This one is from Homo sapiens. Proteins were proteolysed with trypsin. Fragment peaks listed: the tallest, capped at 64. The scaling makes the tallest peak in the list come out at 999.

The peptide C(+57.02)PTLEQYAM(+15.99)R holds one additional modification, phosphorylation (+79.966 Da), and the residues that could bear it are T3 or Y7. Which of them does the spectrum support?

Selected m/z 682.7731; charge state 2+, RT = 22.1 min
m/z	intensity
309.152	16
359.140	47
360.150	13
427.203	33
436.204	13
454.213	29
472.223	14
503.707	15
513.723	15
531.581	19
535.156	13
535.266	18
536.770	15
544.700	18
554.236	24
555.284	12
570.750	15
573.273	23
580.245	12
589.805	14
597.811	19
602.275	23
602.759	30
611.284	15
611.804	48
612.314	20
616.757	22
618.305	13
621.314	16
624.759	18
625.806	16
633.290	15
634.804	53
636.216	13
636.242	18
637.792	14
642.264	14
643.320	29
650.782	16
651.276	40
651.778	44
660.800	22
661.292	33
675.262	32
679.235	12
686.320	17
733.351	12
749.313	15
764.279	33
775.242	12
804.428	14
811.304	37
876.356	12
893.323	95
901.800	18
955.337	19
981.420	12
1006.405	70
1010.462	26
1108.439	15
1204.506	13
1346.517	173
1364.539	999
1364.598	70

A fit to b3 at 359.140, y6 at 893.323 and y7 at 1006.405 is obtained with Y7 and not with T3. C(+57.02)PTLEQY(+79.97)AM(+15.99)R, with Y7 as the site.

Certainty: 99%
Fragment assignments: prec at 1364.539 | y6 at 893.323 | y7 at 1006.405 | b3 at 359.140 | y5 at 764.279 | y9^2 at 602.759 | b4-H2O at 454.213 | y8^2 at 554.236 | y7^2 at 503.707 | b4 at 472.223 | y9 at 1204.506 | y4 at 636.216